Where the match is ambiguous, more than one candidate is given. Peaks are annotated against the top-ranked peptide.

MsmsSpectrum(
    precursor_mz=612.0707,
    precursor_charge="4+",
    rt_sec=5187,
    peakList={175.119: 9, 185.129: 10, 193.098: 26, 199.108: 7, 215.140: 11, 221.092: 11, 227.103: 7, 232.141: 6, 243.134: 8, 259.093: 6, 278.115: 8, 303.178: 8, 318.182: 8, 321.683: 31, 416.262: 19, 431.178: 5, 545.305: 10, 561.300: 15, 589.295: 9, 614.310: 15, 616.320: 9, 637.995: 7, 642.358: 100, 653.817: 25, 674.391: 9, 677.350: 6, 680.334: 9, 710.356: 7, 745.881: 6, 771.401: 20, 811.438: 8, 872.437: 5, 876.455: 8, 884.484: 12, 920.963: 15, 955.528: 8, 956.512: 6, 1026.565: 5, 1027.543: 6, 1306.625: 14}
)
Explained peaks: y1 +R 175.119; y2 +G 232.141; y3 +A 303.178; y4 +L 416.262; y5 +E 545.305; y6 +P 642.358; y6++ 321.683; y7 +E 771.401; y8 +L 884.484; y9 +A 955.528; y10 +A 1026.565; b2 +LT 215.140; b6 680.334; b8 +PV 876.455; b11++ +TAE 589.295; b12 +E 1306.625; b12++ 653.817; b13++ +I 710.356; b14++ +A 745.881; IA internal 185.129; EP-CO internal 199.108; EP internal 227.103; EI internal 243.134; EE internal 259.093; TAEE internal 431.178
Possible sequences:
1. LTEAHQPVTAEEIAALEPELAGR [0.99]
Chemical formula: C106H173N29O37
Mass error: -0.4 ppm
Intensity explained: 70%
Cleavages seen: 15 of 22
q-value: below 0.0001
From protein: Glycine oxidase (Pden_0041, A1AY14)
Residues: 103-125
Protein's organism: Paracoccus denitrificans
Measured neutral mass: 2444.254 Da

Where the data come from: Organism: Paracoccus denitrificans PD1222. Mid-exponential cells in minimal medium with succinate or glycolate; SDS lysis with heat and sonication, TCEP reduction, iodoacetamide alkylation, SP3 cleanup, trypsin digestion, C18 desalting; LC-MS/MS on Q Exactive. Recorded for this sample: strain: PD1222; material: cells; time: mid-exponential phase; extract: SDS lysate, tryptic peptides (SP3). The protease used was trypsin. The mass spectrometer was Q Exactive.